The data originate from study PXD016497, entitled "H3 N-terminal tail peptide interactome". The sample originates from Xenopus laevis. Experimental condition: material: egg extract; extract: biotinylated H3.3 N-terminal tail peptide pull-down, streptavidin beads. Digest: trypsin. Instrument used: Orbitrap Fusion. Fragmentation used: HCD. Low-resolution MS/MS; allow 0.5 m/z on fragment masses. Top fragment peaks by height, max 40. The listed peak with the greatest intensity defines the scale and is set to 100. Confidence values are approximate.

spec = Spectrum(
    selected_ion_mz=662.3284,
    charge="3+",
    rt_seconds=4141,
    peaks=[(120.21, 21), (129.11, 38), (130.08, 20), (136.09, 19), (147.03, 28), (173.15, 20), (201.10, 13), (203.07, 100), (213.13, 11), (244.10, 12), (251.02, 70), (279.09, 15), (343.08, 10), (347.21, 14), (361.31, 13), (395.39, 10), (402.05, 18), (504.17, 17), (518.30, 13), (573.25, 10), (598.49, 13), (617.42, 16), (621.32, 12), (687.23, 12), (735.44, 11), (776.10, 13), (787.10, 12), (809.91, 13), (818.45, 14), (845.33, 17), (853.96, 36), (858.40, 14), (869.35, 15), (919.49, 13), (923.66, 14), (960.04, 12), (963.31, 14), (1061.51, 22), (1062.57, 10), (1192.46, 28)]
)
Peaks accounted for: y1+ +K (147.03), y3+ +SI (347.21), y9+ (1061.51), y10+ +M (1192.46), y14++ (818.45), y15++ +A (853.96), y16++ +M (919.49), b2+ +FM (279.09), y1-H2O+ (129.11), y5-NH3+ (573.25), b9-H2O++ (504.17), a2+ (251.02), y9+ isotope (1062.57)
Shortlist:
* FMATNDLMTELQKDSIK, 0.90
Formula: C85H141N21O29S2
Intensity explained: 40%
Residues the ladder does not order: T4-L7, T9-D14, S15-I16